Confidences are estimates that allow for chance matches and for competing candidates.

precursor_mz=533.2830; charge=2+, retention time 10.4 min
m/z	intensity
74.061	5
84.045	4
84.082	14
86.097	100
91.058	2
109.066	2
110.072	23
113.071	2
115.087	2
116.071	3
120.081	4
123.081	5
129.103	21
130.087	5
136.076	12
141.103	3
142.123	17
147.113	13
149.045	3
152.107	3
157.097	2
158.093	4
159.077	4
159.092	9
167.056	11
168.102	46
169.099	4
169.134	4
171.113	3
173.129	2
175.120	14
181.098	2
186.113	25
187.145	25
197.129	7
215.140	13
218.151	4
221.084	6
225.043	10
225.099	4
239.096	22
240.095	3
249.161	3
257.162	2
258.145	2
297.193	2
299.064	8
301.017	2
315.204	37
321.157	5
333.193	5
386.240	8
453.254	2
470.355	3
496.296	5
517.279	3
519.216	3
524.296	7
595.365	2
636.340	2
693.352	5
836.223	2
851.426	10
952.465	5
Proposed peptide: ITGTGSYAPAK (very strong)
Mods: none
Elemental formula: C47H76N12O16
Calculated monoisotopic mass: 1064.5502 Da
Precursor mass error: +1.1 ppm
Intensity explained: 50%
Protein match: Beta-ketoacyl-[acyl-carrier-protein] synthase III (fabH, A0A0K2G811)
Residues: 5-15
Taxon: Nitrospira moscoviensis
Stretches of unproven order: I1-T2, G3-T4, S6-Y7
Peak labels: T immonium at 74.061, K-NH3 immonium at 84.082, L/I immonium at 86.097, y1-H2O at 129.103, y1-NH3 at 130.087, Y immonium at 136.076, int. AP-CO at 141.103, y1 at 147.113, int. TG at 159.077, int. AP at 169.099, a2 at 187.145, b2-H2O at 197.129, b2 at 215.140, y2 at 218.151, y3-H2O at 297.193, y3 at 315.204, y4 at 386.240, y6 at 636.340, y7 at 693.352, y9 at 851.426

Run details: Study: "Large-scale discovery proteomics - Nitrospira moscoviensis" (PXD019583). Source species: Nitrospira moscoviensis. Sample conditions: strain: M-1; genome: NZ_CP011801.1; material: cells; medium: NOB mineral salts medium with nitrite; setting: membrane bioreactor, steady state; extract: membrane protein fraction (DDM solubilised). Cleavage enzyme: trypsin. Acquired on Q Exactive.